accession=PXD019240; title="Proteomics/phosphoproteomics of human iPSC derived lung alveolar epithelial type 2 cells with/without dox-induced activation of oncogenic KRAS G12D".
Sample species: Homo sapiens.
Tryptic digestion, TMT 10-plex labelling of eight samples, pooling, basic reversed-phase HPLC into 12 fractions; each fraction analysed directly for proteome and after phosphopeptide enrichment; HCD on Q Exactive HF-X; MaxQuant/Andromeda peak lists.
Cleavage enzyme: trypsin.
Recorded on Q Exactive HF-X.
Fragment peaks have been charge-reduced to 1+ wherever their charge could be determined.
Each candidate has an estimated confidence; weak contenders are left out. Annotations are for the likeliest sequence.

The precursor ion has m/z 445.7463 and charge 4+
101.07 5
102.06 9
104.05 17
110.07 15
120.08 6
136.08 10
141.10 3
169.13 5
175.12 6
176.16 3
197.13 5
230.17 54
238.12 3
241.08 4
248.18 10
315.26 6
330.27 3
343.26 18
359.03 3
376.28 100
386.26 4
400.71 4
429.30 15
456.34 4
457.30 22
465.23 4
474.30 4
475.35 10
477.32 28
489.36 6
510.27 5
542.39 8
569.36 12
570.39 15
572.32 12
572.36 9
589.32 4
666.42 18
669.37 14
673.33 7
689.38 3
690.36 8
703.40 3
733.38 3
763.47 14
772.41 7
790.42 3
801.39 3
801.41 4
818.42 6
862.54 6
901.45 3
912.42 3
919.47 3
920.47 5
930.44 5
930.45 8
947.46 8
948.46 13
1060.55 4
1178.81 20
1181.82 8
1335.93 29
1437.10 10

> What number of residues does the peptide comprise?
12 residues long.

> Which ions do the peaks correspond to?
- y1 +K[TMT6plex], 376.28
- y2 +V, 475.35
- b5, 690.36
- b6 +Q, 818.42
- b7 +E, 947.46
- b8 +L, 1060.55
- y3-NH3, 572.36
- y4-NH3, 703.40
- b4-NH3, 510.27
- b5-NH3, 673.33
- b6-NH3, 801.39
- b6-H2O 2+, 400.71
- b7-NH3, 930.44
- b7-H2O 2+, 465.23
- a1, 101.07
- a6, 790.42
- a7, 919.47
- immonium E, 102.06
- immonium M, 104.05
- immonium Y, 136.08
- tag ion, 230.17

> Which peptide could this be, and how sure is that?
QLREYQELMNVK[TMT6plex]
Conf.: very strong

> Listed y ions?
y1 and y2.